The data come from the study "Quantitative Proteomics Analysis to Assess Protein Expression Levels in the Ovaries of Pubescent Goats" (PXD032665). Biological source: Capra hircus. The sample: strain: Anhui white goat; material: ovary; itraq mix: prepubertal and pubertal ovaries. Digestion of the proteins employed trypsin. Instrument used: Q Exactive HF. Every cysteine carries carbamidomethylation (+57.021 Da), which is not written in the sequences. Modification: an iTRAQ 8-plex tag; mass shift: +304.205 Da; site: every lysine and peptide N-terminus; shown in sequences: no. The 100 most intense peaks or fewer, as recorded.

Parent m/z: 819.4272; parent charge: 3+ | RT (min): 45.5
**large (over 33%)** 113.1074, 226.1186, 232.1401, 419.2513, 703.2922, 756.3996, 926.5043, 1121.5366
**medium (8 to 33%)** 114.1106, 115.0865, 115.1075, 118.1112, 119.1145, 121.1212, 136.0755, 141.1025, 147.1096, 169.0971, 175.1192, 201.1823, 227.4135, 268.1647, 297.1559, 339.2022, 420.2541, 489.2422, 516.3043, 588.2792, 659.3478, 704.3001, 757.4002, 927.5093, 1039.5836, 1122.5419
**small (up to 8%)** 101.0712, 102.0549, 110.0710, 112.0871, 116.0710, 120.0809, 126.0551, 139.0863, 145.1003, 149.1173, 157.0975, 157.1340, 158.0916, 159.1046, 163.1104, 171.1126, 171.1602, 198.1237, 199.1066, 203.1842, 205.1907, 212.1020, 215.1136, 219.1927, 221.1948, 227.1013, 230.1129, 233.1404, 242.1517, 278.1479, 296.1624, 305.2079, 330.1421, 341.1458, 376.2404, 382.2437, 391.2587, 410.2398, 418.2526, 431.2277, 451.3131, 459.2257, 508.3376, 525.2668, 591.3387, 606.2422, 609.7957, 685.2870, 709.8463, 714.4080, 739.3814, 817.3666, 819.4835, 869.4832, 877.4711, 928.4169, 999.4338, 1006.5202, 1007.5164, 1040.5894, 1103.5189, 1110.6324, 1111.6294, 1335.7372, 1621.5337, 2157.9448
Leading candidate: NPPTYEDPQAIGIPAVAADGR
Est. probability: 99%
Modifications: only the fixed ones | Chemical formula: C101[13C]7H170N29[15N]O35 | Precursor error: -2.1 ppm | Explained intensity: 81% | Bond coverage: 15 of 20 | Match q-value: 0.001 | Precursor neutral mass: 2455.260 Da
Peak assignments:
- Imm-Q, 101.0712
- Imm-E, 102.0549
- Imm-R-NH3, 112.0871
- tag reporter, 113.1074
- tag reporter, 114.1106
- tag reporter, 115.1075
- tag reporter, 118.1112
- tag reporter, 119.1145
- tag reporter, 121.1212
- Imm-Y, 136.0755
- int(PA-CO), 141.1025
- y1-NH3, 158.0916
- int(PA), 169.0971
- int(IG), 171.1126
- y1, 175.1192
- int(PQ-CO), 198.1237
- int(PT), 199.1066
- y2-NH3, 215.1136
- int(PQ), 226.1186
- y2, 232.1401
- int(AIG), 242.1517
- int(GIP), 268.1647
- int(PPT-H2O), 278.1479
- int(PPT), 296.1624
- int(PQA), 297.1559
- y3-NH3, 330.1421
- int(GIPA), 339.2022
- int(DPQ), 341.1458
- a1, 391.2587
- int(PQAI), 410.2398
- b1, 419.2513
- b1 iso1, 420.2541
- int(PPTY), 459.2257
- y5, 489.2422
- b2, 516.3043
- int(PAVAAD), 525.2668
- int(PTYED), 606.2422
- y7, 659.3478
- int(PPTYED), 703.2922
- int(PPTYED) iso1, 704.3001
- b4, 714.4080
- y8-NH3, 739.3814
- y8, 756.3996
- y8 iso1, 757.4002
- y9, 869.4832
- b5, 877.4711
- y10, 926.5043
- y10 iso1, 927.5093
- b6, 1006.5202
- b6 iso1, 1007.5164
- y11, 1039.5836
- y11 iso1, 1040.5894
- b7-H2O, 1103.5189
- y12, 1110.6324
- y12 iso1, 1111.6294
- b7, 1121.5366
- b7 iso1, 1122.5419
- y14, 1335.7372